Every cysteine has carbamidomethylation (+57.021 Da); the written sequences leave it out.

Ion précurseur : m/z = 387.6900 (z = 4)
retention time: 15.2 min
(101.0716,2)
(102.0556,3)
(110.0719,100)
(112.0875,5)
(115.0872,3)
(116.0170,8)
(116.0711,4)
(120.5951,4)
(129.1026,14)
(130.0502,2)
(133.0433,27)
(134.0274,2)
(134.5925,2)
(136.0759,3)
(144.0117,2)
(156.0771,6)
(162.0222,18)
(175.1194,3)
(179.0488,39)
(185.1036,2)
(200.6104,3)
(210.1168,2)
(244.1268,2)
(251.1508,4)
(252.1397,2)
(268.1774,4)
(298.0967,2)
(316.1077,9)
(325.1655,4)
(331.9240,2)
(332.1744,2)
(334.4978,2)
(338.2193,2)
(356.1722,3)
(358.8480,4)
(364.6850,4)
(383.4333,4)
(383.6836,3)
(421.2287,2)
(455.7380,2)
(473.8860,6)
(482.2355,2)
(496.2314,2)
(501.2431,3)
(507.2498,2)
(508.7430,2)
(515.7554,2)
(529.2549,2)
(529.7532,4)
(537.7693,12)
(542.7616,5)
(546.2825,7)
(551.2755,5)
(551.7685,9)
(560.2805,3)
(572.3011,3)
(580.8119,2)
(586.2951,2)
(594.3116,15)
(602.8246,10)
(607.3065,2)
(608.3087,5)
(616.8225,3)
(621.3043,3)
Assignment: KRCSGRICTLHC (0.90)
Molecular formula: C60H106N24O18S3 | Monoisotopic mass: 1546.7279 Da | Mass error: +1.9 ppm | Bond coverage: 5 of 11 | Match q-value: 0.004
Explained peaks: 179.0488 y1 | 316.1077 y2 | 508.7430 y8^2 | 473.8860 y11^3 | 560.2805 b9^2 | 616.8225 b10^2 | 298.0967 y2-H2O | 268.1774 b2-NH3 | 134.5925 b2-NH3^2 | 364.6850 b6-NH3^2 | 421.2287 b7-NH3^2 | 501.2431 b8-NH3^2 | 551.2755 b9-H2O^2 | 551.7685 b9-NH3^2 | 608.3087 b10-NH3^2 | 383.4333 prec-NH3^4 | 251.1508 internal LH | 110.0719 imm(H) | 112.0875 imm(R-NH3) | 133.0433 imm(C(cam)) | 383.6836 prec-NH3^4 13C

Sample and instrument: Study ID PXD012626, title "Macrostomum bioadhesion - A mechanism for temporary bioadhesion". Organism: Macrostomum lignano. Cleaved with Lys-N. The mass spectrometer used was Q Exactive, with HCD as the fragmentation method.